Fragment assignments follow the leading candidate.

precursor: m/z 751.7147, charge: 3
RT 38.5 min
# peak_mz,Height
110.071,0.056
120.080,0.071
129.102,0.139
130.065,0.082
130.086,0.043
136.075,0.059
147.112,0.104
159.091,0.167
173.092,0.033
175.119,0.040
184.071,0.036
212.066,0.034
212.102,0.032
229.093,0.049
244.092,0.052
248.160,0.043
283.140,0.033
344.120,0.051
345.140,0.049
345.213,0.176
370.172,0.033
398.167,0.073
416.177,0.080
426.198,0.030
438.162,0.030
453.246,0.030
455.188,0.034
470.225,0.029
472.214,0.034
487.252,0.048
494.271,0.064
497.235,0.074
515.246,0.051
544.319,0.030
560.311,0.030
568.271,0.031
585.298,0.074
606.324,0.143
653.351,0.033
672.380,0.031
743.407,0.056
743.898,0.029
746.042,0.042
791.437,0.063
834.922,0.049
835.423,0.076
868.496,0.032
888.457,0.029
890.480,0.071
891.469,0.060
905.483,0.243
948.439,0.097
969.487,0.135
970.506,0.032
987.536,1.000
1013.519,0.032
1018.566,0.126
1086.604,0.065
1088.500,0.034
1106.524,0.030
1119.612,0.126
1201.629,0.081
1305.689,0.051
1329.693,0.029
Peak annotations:
mz,ion
120.08,Imm-F
129.10,y1-H2O
130.09,y1-NH3
147.11,y1
159.09,Imm-W
212.07,b2-NH3
229.09,b2
248.16,y2
344.12,b3
345.21,y3
453.25,y8++
455.19,b4-NH3
472.21,b4
560.31,y10++
568.27,b5-NH3
585.30,b5
606.32,y6
653.35,y11++
746.04,precursor-NH3+++
791.44,y7
834.92,y14++
835.42,y14++ 13C
888.46,y8-NH3
891.47,y15++
905.48,y8
948.44,b8
1018.57,y9
1119.61,y10
1305.69,y11
Assignment: NNDKISFEWTINK(+57.02)GGFPTK
Confidence: 75%
Lower-ranked matches: none found
Precursor neutral mass: 2252.122 Da

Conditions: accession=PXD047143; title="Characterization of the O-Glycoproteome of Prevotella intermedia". Source species: Prevotella intermedia ATCC 25611 = DSM 20706. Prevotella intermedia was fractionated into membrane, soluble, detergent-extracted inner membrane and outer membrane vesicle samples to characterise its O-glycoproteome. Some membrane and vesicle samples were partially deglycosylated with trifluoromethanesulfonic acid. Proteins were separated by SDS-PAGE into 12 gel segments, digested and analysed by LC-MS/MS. The sample: strain: ATCC 25611. enzyme=trypsin. What were the spectra measured on? Orbitrap Fusion Lumos.